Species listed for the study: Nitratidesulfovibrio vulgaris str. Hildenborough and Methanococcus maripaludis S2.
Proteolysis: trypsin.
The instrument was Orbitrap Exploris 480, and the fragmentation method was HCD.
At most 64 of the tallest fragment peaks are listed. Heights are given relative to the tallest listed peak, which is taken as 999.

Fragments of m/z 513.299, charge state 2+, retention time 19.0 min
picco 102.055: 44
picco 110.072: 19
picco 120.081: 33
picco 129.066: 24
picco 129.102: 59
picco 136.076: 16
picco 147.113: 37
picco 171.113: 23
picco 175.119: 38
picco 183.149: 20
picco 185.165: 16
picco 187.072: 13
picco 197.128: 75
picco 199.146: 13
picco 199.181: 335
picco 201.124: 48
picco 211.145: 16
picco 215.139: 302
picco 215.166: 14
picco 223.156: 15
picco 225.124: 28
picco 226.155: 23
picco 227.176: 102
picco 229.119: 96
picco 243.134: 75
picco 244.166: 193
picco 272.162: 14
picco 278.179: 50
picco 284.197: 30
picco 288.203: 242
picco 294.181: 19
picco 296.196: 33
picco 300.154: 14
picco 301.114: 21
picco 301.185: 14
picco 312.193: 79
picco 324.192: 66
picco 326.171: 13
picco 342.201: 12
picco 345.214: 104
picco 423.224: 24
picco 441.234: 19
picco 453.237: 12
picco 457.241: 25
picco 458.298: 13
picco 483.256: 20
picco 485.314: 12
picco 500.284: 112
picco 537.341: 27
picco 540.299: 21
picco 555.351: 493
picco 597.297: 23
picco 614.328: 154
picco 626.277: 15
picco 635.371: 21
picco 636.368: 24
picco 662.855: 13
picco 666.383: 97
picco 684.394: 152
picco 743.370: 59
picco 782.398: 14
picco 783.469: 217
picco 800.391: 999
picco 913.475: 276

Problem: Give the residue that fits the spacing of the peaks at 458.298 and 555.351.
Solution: The residue matching the gap of 97.053 is proline (P), residue mass 97.053.

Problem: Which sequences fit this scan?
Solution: EIVEPITPK [confident, 99%]

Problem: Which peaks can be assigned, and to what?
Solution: {"y1": 147.11, "y2": 244.17, "y3": 345.21, "y4": 458.30, "y5": 555.35, "y5 2+": 278.18, "y6": 684.39, "y7": 783.47, "b2": 243.13, "b3": 342.20, "y1-H2O": 129.10, "y2-H2O": 226.16, "y5-H2O": 537.34, "y6-H2O": 666.38, "b2-H2O": 225.12, "b3-H2O": 324.19, "b4-H2O": 453.24, "a1": 102.06, "a2": 215.14, "int PIT-H2O": 294.18, "int PIT": 312.19, "int VEP": 326.17, "int EPIT": 441.23}
Likely interfering peptide: ILGENPDLR, 2+, precursor 513.78. Ions: y1 175.12, b2 227.18, b3 284.20, y2 288.20, y4 500.28, y5 614.33, y6 743.37, y7 800.39, y8 913.48